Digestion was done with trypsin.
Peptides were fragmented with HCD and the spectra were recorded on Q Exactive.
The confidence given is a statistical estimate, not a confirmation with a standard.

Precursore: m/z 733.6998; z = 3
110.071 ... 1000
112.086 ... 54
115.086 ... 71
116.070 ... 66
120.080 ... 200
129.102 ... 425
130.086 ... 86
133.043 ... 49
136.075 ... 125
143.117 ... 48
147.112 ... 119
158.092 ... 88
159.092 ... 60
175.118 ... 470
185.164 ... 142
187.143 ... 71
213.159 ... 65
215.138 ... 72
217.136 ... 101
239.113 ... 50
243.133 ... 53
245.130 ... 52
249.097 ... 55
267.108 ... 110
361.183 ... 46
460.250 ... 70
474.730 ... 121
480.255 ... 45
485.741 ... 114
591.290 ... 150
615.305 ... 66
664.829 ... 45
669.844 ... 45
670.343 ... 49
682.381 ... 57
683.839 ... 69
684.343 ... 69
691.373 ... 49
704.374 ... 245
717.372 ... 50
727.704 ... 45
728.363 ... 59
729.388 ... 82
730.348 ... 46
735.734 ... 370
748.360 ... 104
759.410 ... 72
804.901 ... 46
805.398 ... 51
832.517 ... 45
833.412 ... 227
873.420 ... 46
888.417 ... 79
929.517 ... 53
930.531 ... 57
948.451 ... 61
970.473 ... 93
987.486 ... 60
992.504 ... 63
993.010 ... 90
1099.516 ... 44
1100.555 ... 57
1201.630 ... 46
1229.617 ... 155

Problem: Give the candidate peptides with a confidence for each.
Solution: LKDMRDEVLEHELMVADR
Probability: 98%
Lower-ranked matches: none close

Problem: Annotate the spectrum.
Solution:
* 110.071 = Imm-H
* 112.086 = Imm-R-NH3
* 158.092 = y1-NH3
* 175.118 = y1
* 185.164 = int. VL-CO
* 213.159 = int. VL
* 215.138 = int. LE-CO
* 217.136 = int. LM-CO
* 239.113 = int. EH-CO
* 243.133 = int. LE
* 245.130 = int. LM
* 249.097 = int. EH-H2O
* 267.108 = int. EH
* 361.183 = y3
* 460.250 = y4
* 485.741 = y8^2+
* 591.290 = y5
* 615.305 = b10^2+
* 683.839 = b11^2+
* 684.343 = b11^2+ isotope
* 704.374 = y6
* 727.704 = precursor-H2O^3+
* 748.360 = b12^2+
* 804.901 = b13^2+
* 805.398 = b13^2+ isotope
* 833.412 = y7
* 888.417 = b7
* 970.473 = y8
* 987.486 = b8
* 1099.516 = y9
* 1229.617 = b10